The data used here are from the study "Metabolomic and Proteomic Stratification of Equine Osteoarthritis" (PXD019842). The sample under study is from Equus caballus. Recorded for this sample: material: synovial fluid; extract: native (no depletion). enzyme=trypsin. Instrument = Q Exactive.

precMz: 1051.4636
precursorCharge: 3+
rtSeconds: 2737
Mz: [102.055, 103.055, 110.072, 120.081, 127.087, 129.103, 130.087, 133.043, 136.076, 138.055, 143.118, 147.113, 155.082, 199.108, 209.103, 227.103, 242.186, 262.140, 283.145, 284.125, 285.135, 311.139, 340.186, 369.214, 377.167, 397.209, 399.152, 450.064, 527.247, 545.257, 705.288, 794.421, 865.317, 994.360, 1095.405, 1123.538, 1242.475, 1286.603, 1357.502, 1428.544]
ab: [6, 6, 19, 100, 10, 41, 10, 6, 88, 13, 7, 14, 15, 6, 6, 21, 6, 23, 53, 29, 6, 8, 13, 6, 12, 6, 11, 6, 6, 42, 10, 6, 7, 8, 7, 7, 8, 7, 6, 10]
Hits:
1) FYGPELLFHAEEYKADFTEC[Carbamidomethyl]C[Carbamidomethyl]PADDK (confidence 0.90)
Chemical formula: C142H198N32O46S2
Theoretical neutral mass: 3151.3579 Da
Precursor mass error: +3.5 ppm
Explained intensity: 91%
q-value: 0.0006
Protein match: Albumin (ALB, P35747)
Protein positions: 172-197
Fragment matches: y1 (147.113) | y2 (262.140) | y3 (377.167) | y5 (545.257) | y6 (705.288) | y7 (865.317) | y8 (994.360) | y9 (1095.405) | y10 (1242.475) | y11 (1357.502) | y12 (1428.544) | b2 (311.139) | y1-H2O (129.103) | y1-NH3 (130.087) | y5-H2O (527.247) | a2 (283.145) | int(GP-CO) (127.087) | int(GP) (155.082) | int(PE-CO) (199.108) | int(HA) (209.103) | int(PE) (227.103) | int(GPE) (284.125) | int(FH) (285.135) | int(PEL) (340.186) | int(GPEL) (397.209) | int(PADD) (399.152) | Imm-E (102.055) | Imm-H (110.072) | Imm-F (120.081) | Imm-C(cam) (133.043) | Imm-Y (136.076)